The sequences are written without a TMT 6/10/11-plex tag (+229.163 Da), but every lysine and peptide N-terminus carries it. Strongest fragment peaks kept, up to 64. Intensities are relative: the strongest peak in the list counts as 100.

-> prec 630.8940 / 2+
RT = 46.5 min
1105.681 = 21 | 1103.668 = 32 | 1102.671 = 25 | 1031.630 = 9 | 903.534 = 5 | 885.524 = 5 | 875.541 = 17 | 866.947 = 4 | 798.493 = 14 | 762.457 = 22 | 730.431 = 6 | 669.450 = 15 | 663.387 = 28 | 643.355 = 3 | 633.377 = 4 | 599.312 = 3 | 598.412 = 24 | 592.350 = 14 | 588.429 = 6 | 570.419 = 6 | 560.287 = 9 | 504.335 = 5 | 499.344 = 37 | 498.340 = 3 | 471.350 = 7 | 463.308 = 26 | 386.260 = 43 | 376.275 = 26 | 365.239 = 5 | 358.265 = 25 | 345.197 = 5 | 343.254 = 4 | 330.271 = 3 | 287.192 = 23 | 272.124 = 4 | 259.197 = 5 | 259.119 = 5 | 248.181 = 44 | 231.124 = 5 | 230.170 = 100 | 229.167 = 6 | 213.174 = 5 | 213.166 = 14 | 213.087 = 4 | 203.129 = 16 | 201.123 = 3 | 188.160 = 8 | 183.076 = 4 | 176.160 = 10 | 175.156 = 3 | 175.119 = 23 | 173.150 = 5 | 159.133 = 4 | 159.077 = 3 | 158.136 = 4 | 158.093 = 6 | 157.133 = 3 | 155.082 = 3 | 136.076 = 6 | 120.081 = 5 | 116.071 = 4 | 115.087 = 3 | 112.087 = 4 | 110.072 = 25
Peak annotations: 376.275 -> y1 +K, 463.308 -> y2 +S, 592.350 -> y3 +E, 663.387 -> y4 +A, 762.457 -> y5 +V, 875.541 -> y6 +I, 287.192 -> b1 +G, 386.260 -> b2 +V, 499.344 -> b3 +I, 598.412 -> b4 +V, 669.450 -> b5 +A, 798.493 -> b6 +E, 885.524 -> b7 +S, 259.197 -> a1, 358.265 -> a2, 471.350 -> a3, 570.419 -> a4, 230.170 -> intact tag
Interpretation: GVIVAESK (0.99)
Modifications: only the fixed ones
Precursor mass error: -9.5 ppm
Explained intensity: 53%
Bond coverage: 7 of 7
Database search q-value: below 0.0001
Source protein: Trifunctional purine biosynthetic protein adenosine-3 (GART, F6UW37)
Residues: 157-164
Residues whose order the peaks leave open: none

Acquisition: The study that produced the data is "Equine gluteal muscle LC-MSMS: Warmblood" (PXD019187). The sample comes from Equus caballus. Recorded for this sample: strain: Warmblood; material: gluteus medius muscle; mixed groups: myofibrillar myopathy and control horses in one TMT10 set; extract: RIPA buffer protein extract, tryptic peptides. Proteins were subjected to digestion with trypsin. The mass spectrometer was Q Exactive HF.